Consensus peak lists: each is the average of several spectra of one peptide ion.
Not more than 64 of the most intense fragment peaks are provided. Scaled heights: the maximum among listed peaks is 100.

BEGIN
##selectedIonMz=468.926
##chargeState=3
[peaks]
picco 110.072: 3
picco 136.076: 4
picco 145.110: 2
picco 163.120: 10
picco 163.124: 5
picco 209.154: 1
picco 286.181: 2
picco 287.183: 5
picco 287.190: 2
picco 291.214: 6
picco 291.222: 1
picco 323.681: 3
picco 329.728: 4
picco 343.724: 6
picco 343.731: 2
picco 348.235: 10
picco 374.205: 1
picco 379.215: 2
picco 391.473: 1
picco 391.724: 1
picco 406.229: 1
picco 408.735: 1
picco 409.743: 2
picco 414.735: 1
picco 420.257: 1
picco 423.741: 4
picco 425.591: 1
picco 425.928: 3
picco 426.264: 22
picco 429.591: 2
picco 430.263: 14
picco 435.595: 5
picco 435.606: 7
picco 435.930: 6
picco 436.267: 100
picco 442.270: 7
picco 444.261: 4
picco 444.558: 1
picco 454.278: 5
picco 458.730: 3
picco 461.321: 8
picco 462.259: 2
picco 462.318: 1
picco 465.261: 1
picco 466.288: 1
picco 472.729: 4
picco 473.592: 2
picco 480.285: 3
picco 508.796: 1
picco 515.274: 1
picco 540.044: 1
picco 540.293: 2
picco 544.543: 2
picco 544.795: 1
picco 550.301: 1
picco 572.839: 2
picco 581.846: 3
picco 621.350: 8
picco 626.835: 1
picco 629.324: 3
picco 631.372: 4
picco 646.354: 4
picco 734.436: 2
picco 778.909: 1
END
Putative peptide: [iTRAQ4plex]-K[iTRAQ4plex]SS[Phospho]LC[Carbamidomethyl]IGK[iTRAQ4plex] (65%); or [iTRAQ4plex]-K[iTRAQ4plex]S[Phospho]SLC[Carbamidomethyl]IGK[iTRAQ4plex] (30%)
Too few site-determining ions to place the modification firmly.
Interpreted peaks (top candidate): intact tag (145.110), b1²⁺ (209.154), b3-H3PO4²⁺ (287.183), y1 (291.214), b4-H3PO4²⁺ (343.724), y2 (348.235), b5-H3PO4²⁺ (423.741), prec-H3PO4³⁺ (436.267), y3 (461.321), y3 M+1 (462.318), b5²⁺ (472.729), b6-H3PO4²⁺ (480.285), b7-H3PO4²⁺ (508.796), y4 (621.350), y5 (734.436)

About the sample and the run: Organism(s): Plasmodium falciparum. Fragmentation was done with HCD.